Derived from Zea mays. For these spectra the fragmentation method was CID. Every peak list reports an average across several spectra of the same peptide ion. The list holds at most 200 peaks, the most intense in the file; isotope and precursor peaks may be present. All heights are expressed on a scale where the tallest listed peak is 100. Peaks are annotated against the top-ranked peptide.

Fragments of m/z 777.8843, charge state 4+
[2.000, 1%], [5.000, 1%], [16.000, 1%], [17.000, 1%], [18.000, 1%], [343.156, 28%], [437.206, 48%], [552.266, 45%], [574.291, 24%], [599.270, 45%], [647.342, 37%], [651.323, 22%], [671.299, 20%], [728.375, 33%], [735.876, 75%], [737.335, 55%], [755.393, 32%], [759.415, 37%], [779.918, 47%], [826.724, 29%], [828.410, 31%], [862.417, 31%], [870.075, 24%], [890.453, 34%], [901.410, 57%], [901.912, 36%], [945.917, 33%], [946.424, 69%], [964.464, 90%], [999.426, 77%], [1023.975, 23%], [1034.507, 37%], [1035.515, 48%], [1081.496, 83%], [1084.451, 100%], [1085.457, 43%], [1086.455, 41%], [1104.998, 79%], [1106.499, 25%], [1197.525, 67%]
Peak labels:
552.27 → y4
651.32 → y5 +V
1084.45 → y9
1197.53 → y10 +L
599.27 → y10++
728.38 → b9
1023.98 → y18-H2O++
343.16 → int IND
1085.46 → y9 isotope
1086.46 → y9 2nd isotope
Top candidate: VAAATGGTVQTSVNNVINDVLGSC(+57.02)EVFEEK
Match probability: 0.60
Other candidates: other (confidence 0.40)